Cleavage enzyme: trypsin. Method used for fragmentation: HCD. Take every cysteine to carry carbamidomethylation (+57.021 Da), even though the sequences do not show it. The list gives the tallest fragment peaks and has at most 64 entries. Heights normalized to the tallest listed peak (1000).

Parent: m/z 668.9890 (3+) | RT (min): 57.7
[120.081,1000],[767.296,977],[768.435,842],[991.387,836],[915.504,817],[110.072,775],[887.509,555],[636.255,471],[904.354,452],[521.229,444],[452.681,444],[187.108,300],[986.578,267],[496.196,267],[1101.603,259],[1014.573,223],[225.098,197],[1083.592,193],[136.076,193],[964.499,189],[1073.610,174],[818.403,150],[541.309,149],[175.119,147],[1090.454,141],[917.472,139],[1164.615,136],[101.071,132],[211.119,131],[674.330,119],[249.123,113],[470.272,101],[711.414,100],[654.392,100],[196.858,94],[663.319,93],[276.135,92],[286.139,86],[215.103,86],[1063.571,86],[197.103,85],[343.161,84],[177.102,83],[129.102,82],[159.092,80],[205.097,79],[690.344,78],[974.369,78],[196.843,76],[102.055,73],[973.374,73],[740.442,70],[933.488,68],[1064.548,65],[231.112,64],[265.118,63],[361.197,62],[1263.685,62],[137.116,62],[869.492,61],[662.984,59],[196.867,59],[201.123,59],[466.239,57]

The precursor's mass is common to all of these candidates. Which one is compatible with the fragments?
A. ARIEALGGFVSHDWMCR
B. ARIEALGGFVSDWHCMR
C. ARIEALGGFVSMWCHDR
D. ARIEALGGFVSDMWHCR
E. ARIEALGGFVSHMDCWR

Option: E; peptide: ARIEALGGFVSHMDCWR. b and y ions with a match: 15 for A, 14 for B, 14 for C, 15 for D and 18 for E.

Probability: 0.99
Ions assigned: imm(E) 102.055, imm(H) 110.072, imm(F) 120.081, imm(W) 159.092, y1 175.119, internal GF-CO 177.102, internal VS 187.108, internal SH-CO 197.103, internal GF 205.097, b2-NH3 211.119, internal SH 225.098, y2 361.197, y6^2 452.681, b4 470.272, y7^2 496.196, y3 521.229, b5 541.309, y4 636.255, b6 654.392, p-H2O^3 662.984, p-NH3^3 663.319, b7 711.414, a8 740.442, y5 767.296, b8 768.435, a9 887.509, y6 904.354, b9 915.504, y7-H2O 973.374, y7-H2O isotope 974.369, a10 986.578, y7 991.387, b10 1014.573, a11 1073.610, b11-H2O 1083.592, y8 1090.454, b11 1101.603